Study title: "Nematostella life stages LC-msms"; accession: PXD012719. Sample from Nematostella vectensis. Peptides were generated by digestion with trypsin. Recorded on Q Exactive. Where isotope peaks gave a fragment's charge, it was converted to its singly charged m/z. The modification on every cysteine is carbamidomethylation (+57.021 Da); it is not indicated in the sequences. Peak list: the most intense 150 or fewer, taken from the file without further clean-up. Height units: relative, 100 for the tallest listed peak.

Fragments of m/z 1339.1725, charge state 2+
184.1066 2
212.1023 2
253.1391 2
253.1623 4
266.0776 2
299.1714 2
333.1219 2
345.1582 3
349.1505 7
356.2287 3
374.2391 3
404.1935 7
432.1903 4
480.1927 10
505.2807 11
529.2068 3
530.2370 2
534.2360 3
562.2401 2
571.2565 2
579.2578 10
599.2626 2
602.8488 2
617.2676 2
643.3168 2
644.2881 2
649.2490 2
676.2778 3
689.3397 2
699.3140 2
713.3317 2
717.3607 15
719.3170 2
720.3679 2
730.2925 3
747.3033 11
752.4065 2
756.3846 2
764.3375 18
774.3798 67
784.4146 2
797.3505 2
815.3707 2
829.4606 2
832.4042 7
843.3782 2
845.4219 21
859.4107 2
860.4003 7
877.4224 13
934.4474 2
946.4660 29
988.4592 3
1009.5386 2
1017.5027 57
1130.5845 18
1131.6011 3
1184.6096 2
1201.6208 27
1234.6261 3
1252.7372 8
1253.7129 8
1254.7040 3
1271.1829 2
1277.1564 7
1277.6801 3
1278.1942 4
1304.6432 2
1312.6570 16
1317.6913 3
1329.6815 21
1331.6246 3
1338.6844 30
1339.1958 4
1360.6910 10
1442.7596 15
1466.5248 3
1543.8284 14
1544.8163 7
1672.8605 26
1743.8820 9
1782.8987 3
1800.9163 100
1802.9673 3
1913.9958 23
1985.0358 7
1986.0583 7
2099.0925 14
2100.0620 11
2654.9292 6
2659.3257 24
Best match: FSNMVNAIGAETIQAIATAGPDMQVK (prob. 0.99)
Mods: none; Calculated mass: 2676.3251 Da; Error: +2.0 ppm; Matched intensity: 73%; Bond coverage: 20 of 25; Observed mass: 2676.330 Da; Order not shown by the fragments: F1-N3, P21-D22, Q24-K26
Assignments:
| m/z | ion |
|---|---|
| 374.2391 | y3 |
| 505.2807 | y4 |
| 717.3607 | y6 |
| 774.3798 | y7 |
| 845.4219 | y8 |
| 946.4660 | y9 |
| 1017.5027 | y10 |
| 1130.5845 | y11 |
| 1201.6208 | y12 |
| 1329.6815 | y13 |
| 1442.7596 | y14 |
| 1543.8284 | y15 |
| 1672.8605 | y16 |
| 1743.8820 | y17 |
| 1800.9163 | y18 |
| 1913.9958 | y19 |
| 1985.0358 | y20 |
| 2099.0925 | y21 |
| 349.1505 | b3 |
| 480.1927 | b4 |
| 579.2578 | b5 |
| 764.3375 | b7 |
| 877.4224 | b8 |
| 934.4474 | b9 |
| 356.2287 | y3-H2O |
| 1184.6096 | y12-NH3 |
| 1312.6570 | y13-NH3 |
| 1782.8987 | y18-H2O |
| 562.2401 | b5-NH3 |
| 676.2778 | b6-NH3 |
| 747.3033 | b7-NH3 |
| 859.4107 | b8-H2O |
| 860.4003 | b8-NH3 |
| 988.4592 | b10-NH3 |
| 1331.6246 | b13-NH3 |
| 299.1714 | int(NAI) |
| 333.1219 | int(SNM) |
| 345.1582 | int(NMV) |
| 432.1903 | int(SNMV) |
| 571.2565 | int(PDMQV) |